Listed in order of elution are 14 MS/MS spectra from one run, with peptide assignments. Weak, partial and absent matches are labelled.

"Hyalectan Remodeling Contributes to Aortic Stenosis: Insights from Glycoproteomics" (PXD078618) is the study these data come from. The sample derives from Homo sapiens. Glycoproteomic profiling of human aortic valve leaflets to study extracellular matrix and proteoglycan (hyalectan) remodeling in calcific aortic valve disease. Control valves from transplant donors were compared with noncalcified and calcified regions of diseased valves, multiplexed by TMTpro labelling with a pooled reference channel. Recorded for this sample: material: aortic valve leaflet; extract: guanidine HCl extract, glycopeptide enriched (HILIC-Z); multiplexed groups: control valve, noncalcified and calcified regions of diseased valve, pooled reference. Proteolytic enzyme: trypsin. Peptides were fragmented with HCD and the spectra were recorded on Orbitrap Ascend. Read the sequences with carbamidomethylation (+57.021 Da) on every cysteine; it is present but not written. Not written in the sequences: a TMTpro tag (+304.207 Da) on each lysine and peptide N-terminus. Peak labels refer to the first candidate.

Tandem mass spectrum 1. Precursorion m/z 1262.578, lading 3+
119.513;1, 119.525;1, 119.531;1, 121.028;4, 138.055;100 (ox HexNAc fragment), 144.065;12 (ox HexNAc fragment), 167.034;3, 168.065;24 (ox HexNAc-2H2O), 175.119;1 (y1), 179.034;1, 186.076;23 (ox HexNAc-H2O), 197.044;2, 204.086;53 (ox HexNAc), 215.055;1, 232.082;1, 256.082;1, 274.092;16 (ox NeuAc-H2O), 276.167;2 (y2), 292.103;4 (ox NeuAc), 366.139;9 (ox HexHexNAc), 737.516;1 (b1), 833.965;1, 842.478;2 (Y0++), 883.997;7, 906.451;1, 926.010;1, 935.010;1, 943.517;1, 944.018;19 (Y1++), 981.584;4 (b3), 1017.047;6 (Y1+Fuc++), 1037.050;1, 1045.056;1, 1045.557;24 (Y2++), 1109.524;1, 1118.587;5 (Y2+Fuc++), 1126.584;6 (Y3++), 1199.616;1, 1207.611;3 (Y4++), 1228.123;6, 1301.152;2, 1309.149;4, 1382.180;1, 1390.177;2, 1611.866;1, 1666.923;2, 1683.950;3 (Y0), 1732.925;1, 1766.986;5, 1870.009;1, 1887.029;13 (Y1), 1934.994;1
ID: KEDALN(HexNAc5Hex4Fuc1NeuAc1)ETR picked at isotope +1
Assignment confidence: 0.90
Competing matches: none found
Cleavages seen: 4 of 8
Source protein: Clusterin (CLU, P10909)
Organism: Homo sapiens
Neutral mass: 3784.712 Da (M+1 peak)

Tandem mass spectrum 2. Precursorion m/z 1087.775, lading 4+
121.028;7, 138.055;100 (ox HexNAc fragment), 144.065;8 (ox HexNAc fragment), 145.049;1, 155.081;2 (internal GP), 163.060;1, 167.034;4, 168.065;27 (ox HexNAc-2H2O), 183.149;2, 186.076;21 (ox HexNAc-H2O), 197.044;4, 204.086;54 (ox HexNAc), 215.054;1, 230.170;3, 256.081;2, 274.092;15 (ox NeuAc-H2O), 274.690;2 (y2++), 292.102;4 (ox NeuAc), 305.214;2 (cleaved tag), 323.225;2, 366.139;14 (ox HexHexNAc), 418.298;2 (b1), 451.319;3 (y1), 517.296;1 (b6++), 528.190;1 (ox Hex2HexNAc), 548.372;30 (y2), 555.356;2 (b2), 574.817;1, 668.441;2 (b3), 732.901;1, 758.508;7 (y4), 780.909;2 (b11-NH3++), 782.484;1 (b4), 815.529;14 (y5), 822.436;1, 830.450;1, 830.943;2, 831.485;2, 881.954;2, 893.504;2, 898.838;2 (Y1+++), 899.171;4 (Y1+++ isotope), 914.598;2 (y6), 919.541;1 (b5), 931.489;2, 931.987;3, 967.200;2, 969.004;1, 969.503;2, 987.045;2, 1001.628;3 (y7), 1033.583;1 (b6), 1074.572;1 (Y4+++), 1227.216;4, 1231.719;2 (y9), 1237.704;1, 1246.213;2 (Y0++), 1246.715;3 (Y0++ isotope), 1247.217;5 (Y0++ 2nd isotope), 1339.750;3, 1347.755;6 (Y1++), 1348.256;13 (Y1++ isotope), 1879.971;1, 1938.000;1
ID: LHINHNNLTESVGPLPK with an N-glycan of about 1857 Da, composition not settled
Assignment confidence: 0.90
Competing matches: none found
Neutral mass: 4347.071 Da

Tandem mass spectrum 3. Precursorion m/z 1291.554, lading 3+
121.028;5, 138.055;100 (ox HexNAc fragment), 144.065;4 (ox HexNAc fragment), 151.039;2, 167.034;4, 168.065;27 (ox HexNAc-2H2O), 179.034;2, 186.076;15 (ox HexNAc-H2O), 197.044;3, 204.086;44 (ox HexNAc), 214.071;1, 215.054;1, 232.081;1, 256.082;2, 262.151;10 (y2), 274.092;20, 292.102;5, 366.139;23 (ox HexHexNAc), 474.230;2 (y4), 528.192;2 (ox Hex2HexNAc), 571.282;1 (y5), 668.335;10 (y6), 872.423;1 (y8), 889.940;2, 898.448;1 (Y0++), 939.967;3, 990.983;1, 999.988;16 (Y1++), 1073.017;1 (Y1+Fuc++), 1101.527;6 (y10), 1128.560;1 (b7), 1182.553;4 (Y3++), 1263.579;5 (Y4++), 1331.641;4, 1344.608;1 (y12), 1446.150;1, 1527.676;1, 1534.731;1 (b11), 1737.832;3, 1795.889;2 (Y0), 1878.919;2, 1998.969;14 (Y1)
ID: FENQTGFPPPDSR plus an N-glycan near 2077 Da; its composition is open
Assignment confidence: 0.90
Competing matches: none found
Neutral mass: 3871.640 Da

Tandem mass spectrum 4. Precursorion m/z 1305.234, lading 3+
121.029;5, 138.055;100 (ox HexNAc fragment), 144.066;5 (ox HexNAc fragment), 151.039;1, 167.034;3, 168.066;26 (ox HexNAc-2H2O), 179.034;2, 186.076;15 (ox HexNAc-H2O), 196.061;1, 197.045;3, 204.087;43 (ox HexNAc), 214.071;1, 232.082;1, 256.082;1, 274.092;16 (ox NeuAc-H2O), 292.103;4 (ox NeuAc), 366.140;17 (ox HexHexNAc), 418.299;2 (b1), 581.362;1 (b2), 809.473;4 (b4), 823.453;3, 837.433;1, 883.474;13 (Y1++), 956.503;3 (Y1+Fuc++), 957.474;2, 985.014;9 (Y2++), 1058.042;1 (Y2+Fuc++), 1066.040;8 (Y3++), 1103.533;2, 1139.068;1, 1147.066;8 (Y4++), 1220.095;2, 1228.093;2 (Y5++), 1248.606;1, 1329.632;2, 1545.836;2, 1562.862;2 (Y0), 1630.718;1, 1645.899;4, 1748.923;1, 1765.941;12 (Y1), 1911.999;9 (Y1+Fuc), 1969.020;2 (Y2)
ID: LYLDHNN(HexNAc4Hex5Fuc1NeuAc2)LTR
Assignment confidence: 0.90
Competing matches: none found
Cleavages seen: 3 of 9
Source protein: Fibromodulin (FMOD, Q06828)
Organism: Homo sapiens
Neutral mass: 3912.680 Da

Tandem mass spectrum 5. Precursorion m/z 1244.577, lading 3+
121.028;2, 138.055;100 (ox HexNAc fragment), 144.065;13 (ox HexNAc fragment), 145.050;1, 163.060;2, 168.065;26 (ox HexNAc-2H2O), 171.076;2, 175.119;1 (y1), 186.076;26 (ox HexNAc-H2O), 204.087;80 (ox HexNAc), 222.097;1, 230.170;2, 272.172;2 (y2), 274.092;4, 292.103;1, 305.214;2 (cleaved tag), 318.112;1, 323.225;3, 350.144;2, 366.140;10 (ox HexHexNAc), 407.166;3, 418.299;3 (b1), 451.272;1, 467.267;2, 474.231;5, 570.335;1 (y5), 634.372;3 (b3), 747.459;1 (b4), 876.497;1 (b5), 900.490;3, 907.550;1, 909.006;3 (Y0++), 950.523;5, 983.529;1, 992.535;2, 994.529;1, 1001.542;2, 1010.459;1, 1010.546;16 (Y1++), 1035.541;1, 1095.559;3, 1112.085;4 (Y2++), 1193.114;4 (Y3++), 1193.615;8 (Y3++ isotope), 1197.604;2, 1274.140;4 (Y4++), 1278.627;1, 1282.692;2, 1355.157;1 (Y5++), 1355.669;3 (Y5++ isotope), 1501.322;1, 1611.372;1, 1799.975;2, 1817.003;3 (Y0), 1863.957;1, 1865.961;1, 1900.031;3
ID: ITDIENGSLANIPR plus an N-glycan near 1915 Da; its composition is open
Assignment confidence: 0.90
Competing matches: none found
Neutral mass: 3730.709 Da

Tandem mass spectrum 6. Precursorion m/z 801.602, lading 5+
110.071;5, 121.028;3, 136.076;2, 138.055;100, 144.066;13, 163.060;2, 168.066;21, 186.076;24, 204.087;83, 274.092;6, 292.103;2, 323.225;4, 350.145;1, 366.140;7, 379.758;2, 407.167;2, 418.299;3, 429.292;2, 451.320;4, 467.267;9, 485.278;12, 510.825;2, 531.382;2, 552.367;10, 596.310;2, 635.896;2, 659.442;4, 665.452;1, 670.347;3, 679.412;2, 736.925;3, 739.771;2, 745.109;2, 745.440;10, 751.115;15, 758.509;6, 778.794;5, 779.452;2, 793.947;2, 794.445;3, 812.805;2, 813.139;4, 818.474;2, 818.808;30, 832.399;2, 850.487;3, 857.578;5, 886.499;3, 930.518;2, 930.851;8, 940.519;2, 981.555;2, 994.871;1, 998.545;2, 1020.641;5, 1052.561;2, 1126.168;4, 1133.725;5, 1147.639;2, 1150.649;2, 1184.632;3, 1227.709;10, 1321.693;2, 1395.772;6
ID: unidentified
Neutral mass: 4002.974 Da

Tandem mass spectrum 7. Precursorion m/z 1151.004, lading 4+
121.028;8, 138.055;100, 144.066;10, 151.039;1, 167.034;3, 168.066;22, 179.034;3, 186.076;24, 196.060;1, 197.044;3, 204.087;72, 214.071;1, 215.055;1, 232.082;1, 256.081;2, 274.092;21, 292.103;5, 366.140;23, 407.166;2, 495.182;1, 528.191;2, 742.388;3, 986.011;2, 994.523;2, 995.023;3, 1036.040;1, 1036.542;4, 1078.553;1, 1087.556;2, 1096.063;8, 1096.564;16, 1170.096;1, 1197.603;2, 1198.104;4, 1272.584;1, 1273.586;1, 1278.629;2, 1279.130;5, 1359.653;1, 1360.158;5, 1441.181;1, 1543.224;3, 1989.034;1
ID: no peptide assigned
Neutral mass: 4599.987 Da

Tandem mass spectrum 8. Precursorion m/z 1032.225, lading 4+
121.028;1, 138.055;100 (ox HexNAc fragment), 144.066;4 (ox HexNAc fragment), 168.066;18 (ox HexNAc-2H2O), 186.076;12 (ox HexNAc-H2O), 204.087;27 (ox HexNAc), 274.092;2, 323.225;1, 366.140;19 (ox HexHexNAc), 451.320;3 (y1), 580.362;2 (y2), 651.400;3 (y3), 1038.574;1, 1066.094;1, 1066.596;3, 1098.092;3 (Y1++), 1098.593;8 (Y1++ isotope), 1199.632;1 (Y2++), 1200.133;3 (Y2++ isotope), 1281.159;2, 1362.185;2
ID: NM(ox)TLFSDLVAEK with an N-glycan of about 2134 Da, composition not settled
Assignment confidence: 0.90
Competing matches: none found
Neutral mass: 4124.871 Da

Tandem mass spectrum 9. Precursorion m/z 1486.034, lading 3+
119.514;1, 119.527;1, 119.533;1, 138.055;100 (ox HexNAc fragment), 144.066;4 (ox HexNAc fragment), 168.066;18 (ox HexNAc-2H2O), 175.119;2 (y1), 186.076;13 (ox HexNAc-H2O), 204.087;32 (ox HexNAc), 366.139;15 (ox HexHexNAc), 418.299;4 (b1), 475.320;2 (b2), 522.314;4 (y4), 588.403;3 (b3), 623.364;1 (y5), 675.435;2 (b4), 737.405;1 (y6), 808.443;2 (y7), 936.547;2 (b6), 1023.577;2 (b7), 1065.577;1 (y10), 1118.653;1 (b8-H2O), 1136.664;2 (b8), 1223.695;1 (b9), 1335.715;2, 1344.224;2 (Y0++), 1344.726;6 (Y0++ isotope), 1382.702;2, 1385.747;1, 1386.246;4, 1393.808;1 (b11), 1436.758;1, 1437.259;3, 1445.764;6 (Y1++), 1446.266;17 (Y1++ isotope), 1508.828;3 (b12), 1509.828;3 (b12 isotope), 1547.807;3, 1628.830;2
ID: LGLSFNSISAVDNGSLANTPHLR plus an N-glycan near 1769 Da; its composition is open
Assignment confidence: 0.90
Competing matches: none found
Neutral mass: 4455.080 Da

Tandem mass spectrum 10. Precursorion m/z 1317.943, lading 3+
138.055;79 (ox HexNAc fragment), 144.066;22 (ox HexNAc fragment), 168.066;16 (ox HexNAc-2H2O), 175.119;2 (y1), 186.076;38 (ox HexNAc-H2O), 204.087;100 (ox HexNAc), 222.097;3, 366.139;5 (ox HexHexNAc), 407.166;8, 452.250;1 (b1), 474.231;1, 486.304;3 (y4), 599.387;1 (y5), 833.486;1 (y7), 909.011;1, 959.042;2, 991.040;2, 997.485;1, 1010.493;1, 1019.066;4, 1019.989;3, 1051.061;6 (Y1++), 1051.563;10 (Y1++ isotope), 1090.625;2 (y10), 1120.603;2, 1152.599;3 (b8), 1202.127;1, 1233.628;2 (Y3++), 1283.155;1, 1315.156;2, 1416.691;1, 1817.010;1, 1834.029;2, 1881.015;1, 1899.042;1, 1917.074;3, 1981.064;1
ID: M(ox)IENGSLSFLPTLR with an N-glycan of about 2054 Da, composition not settled
Assignment confidence: 0.90
Competing matches: none found
Neutral mass: 3950.807 Da

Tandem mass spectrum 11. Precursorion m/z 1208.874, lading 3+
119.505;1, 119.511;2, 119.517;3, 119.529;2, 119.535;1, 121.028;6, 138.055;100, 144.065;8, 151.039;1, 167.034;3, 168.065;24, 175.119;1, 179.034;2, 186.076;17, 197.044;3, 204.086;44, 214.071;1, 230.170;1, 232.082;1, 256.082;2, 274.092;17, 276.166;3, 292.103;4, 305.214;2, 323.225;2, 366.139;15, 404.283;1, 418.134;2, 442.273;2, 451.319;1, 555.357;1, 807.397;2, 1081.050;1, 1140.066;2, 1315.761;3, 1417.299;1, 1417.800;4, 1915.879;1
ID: unknown
Neutral mass: 3623.600 Da

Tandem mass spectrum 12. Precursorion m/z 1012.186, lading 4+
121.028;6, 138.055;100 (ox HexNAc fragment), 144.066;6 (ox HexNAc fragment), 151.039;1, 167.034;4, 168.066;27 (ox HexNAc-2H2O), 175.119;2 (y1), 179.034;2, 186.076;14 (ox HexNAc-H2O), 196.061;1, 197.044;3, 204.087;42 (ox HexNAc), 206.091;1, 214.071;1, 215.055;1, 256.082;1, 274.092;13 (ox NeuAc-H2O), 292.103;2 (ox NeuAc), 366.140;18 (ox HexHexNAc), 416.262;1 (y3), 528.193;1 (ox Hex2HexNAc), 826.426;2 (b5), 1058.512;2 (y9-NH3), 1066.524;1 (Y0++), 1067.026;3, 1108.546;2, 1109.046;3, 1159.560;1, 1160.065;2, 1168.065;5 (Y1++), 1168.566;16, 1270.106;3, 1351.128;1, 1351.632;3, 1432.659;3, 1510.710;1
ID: GTFTDCALAN(HexNAc4Hex5NeuAc1)MTEQIR
Assignment confidence: 0.90
Competing matches: none found
Cleavages seen: 3 of 15
Source protein: Collagen alpha-2(VI) chain (COL6A2, P12110)
Organism: Homo sapiens
Neutral mass: 4044.715 Da

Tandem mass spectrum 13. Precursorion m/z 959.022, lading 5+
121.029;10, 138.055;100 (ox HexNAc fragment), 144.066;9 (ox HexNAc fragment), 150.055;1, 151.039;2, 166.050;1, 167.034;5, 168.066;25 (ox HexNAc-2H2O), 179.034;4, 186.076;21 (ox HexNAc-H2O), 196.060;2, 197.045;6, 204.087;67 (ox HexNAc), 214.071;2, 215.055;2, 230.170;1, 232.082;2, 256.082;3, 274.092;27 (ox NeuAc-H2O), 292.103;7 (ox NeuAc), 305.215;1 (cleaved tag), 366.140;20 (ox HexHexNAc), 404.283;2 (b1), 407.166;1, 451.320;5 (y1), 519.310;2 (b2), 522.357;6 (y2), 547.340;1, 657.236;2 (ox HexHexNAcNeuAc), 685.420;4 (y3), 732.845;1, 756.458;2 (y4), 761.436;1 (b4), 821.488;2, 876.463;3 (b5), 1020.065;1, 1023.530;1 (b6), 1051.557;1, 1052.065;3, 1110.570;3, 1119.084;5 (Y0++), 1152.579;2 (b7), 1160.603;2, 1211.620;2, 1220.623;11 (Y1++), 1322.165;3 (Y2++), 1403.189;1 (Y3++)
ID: VDLEDFENNTAYAK, glycosylated (about 2554 Da of glycan, composition uncertain)
Assignment confidence: 0.90
Competing matches: none found
Neutral mass: 4790.074 Da

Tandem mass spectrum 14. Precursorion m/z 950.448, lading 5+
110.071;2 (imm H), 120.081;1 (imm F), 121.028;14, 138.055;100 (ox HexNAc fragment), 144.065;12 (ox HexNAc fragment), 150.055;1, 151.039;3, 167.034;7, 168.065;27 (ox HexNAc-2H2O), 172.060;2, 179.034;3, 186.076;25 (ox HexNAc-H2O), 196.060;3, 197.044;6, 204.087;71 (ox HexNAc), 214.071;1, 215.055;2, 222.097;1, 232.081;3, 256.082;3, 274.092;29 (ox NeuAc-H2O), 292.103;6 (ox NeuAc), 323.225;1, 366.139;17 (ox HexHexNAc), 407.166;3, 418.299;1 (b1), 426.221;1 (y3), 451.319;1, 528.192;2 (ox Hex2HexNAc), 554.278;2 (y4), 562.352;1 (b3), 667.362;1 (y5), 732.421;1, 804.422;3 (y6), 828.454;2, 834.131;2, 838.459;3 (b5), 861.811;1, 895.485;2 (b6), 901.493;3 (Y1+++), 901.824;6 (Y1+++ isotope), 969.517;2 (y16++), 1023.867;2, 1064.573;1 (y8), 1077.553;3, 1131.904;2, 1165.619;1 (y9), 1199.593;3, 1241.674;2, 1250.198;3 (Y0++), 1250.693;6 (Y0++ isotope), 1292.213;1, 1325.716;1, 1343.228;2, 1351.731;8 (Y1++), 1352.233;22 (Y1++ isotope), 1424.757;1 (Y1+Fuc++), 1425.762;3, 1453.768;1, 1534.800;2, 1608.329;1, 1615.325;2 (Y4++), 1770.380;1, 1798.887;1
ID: LGSFEGLVNLTFIHLQHNR carrying about 2247 Da of N-glycan of unsettled composition, taking the precursor as the M+2 isotope peak
Assignment confidence: 0.90
Competing matches: none found
Neutral mass: 4747.204 Da